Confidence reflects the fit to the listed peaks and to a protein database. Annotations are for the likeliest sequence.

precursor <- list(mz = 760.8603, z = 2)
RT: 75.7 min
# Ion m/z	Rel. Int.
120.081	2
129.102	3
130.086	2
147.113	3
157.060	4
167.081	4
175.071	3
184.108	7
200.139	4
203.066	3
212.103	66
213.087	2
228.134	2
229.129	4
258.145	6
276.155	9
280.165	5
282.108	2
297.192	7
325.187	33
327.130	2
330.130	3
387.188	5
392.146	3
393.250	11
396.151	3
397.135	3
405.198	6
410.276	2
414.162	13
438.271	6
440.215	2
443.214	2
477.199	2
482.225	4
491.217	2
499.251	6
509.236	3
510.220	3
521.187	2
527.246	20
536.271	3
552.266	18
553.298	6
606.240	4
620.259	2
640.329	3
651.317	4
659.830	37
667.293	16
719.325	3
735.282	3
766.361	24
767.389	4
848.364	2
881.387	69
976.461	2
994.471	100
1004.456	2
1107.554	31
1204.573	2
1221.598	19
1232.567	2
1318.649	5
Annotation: 147.113 (y1 +K), 276.155 (y2 +E), 405.198 (y3 +E), 552.266 (y4 +F), 667.293 (y5 +D), 766.361 (y6 +V), 881.387 (y7 +D), 994.471 (y8 +I), 1107.554 (y9 +I), 1221.598 (y10 +N), 1318.649 (y11 +P), 659.830 (y11^2), 203.066 (b2 +SD), 414.162 (b4 +PN), 527.246 (b5 +I), 640.329 (b6 +I), 129.102 (y1-H2O), 130.086 (y1-NH3), 258.145 (y2-H2O), 387.188 (y3-H2O), 976.461 (y8-H2O), 1204.573 (y10-NH3), 651.317 (y11-NH3^2), 282.108 (b3-H2O), 396.151 (b4-H2O), 397.135 (b4-NH3), 509.236 (b5-H2O), 510.220 (b5-NH3), 175.071 (a2), 499.251 (a5), 184.108 (internal PN-CO), 200.139 (internal NI-CO), 212.103 (internal PN), 213.087 (internal DP), 228.134 (internal NI), 325.187 (internal PNI), 327.130 (internal DPN), 330.130 (internal DVD), 392.146 (internal DFE), 438.271 (internal PNII), 440.215 (internal DPNI), 443.214 (internal IDVD), 477.199 (internal DVDF), 491.217 (internal VDFE), 521.187 (internal DFEE), 553.298 (internal PNIID), 120.081 (immonium F)
Top hit: SDPNIIDVDFEEK, 0.99
Modifications: none
Molecular formula: C66H101N15O26
Theoretical neutral mass: 1519.7042 Da
Explained intensity: 90%
Backbone bonds with an ion: 11 of 12
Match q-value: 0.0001
Protein match: Uncharacterized protein (KIW84_074711, A0A9D4VRY9)

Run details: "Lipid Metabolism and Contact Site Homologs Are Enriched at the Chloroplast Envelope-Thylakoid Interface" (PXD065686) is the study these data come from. Species of origin: Lathyrus oleraceus. Sample conditions: material: chloroplast membrane fraction; extract: sucrose gradient membrane fraction, in-gel tryptic digest. Digested with trypsin. Note that the instrument was Orbitrap Eclipse.